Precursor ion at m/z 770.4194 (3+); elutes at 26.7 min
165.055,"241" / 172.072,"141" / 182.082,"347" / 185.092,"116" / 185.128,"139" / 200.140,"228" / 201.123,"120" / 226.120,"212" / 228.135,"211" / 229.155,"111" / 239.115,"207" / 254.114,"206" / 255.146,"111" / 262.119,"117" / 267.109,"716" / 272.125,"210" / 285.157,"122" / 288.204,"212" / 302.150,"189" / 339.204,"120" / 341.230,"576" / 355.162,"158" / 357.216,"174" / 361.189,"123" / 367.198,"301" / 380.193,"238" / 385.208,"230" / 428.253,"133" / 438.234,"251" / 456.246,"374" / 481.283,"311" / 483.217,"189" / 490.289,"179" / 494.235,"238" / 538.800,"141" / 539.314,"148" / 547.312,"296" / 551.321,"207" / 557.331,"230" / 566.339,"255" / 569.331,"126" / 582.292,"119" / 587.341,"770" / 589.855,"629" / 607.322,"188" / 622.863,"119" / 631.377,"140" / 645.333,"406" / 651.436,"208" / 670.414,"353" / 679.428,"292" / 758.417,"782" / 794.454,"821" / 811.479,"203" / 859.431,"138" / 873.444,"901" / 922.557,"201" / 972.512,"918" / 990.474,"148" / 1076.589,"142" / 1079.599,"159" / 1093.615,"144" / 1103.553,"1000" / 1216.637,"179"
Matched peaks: 288.204 (y(2)); 645.333 (y(5)); 758.417 (y(6)); 873.444 (y(7)); 972.512 (y(8)); 1103.553 (y(9)); 1216.637 (y(10)); 185.128 (b(2)); 341.230 (b(3)); 566.339 (b(5)); 679.428 (b(6)); 794.454 (b(7)); 922.557 (b(8)); 490.289 (b(9) 2+); 1093.615 (b(10)); 547.312 (b(10) 2+); 481.283 (b(9)-H2O 2+); 1076.589 (b(10)-NH3); 538.800 (b(10)-NH3 2+); 651.436 (a(6)); 172.072 (internal-GN); 200.140 (internal-NI-CO); 226.120 (internal-PQ); 228.135 (internal-NI); 285.157 (internal-GNI); 339.204 (internal-PQI); 357.216 (internal-IDK)
Peptide matches:
  ALRPQIDKGNIMVDLNNERL (99%)
Modifications: none
Formula: C98H169N31O31S
Mass error: +1.8 ppm
Matched intensity: 52%
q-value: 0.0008
Protein's organism: Nitrospira moscoviensis
Precursor neutral mass: 2308.236 Da
Specificity: one end was not made by the enzyme

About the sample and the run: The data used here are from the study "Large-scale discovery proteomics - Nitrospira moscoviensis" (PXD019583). This sample is of Nitrospira moscoviensis origin. Sample conditions: strain: M-1; genome: NZ_CP011801.1; material: cells; medium: NOB mineral salts medium with nitrite; setting: membrane bioreactor, steady state; extract: membrane protein fraction (DDM solubilised). Enzymatic digestion was performed using chymotrypsin. The peptides were measured on Q Exactive.